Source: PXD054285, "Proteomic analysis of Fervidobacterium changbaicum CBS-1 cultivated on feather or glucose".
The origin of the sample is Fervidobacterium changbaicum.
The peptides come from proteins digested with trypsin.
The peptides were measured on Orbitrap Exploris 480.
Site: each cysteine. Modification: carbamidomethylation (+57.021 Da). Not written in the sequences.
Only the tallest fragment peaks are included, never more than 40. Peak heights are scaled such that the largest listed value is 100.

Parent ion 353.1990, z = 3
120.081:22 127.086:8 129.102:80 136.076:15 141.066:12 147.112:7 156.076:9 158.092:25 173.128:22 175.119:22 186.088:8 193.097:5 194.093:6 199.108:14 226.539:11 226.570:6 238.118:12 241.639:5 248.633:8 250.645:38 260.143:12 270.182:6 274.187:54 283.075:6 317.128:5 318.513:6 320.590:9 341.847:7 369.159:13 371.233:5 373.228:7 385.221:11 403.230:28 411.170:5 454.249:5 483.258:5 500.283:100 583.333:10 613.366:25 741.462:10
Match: NAMKIPEVR, probability 99%
Chemical formula: C45H80N14O13S; Calculated mass: 1056.5750 Da; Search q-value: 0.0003; From protein: Protein translocase subunit SecY (secY, A0ABX5QRV1); Protein's organism: Fervidobacterium changbaicum; Precursor neutral mass: 1056.575 Da; Order not shown by the fragments: N1-A2
Labelled peaks: 500.283 (y4) | 274.187 (y2) | 250.645 (y4++) | 403.230 (y3) | 158.092 (a2) | 613.366 (y5) | 175.119 (y1) | 260.143 (int(MK)) | 385.221 (y3-H2O) | 741.462 (y6) | 186.088 (b2) | 373.228 (int(MKI)) | 483.258 (y4-NH3) | 241.639 (y4-H2O++) | 371.233 (y6++) | 317.128 (b3)